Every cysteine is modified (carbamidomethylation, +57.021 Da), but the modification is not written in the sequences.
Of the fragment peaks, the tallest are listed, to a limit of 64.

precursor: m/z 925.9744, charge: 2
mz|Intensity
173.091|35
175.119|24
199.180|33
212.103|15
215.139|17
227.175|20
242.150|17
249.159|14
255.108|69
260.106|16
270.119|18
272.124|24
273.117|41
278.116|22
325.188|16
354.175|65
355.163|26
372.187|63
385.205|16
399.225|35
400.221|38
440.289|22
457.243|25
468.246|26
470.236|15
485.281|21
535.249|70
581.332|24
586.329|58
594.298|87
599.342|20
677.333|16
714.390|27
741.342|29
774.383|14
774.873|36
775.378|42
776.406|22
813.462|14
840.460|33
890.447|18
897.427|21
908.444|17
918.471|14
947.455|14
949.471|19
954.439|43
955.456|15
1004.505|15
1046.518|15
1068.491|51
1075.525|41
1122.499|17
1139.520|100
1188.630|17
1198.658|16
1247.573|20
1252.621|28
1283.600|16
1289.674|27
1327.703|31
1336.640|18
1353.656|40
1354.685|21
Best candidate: LLGDVTIANGGVM[+15.9949]PNIHN (99%)
PTMs: oxidation on M13; Elemental formula: C79H131N23O26S; Share of listed intensity explained: 45%; Backbone bonds with an ion: 12 of 17; Cleavage: one end was not made by the enzyme; Order taken from the database: G3-D4, G11-V12, N15-I16, H17-N18
Fragment assignments:
199.180: a2
227.175: b2
270.119: y2
272.124: internal-GDV
325.188: internal-PNI
385.205: internal-LGDV
399.225: b4
400.221: internal-TIAN
581.332: b6-18
594.298: y5
599.342: b6
677.333: y13^2
741.342: y6
775.378: y15-18^2
776.406: y7-64
890.447: y9-64
897.427: y8
954.439: y9
1068.491: y10
1075.525: y11-64
1122.499: y11-17
1139.520: y11
1252.621: y12
1336.640: y13-17
1353.656: y13
1354.685: b14

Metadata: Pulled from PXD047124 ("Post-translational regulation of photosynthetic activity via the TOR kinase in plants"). The analysed material came from Nicotiana benthamiana. Sample details: material: leaf; treatment: AZD-8055 (TOR inhibitor); dose: 10 µM. The peptides result from digestion with trypsin. Instrument and fragmentation method: Q Exactive, HCD.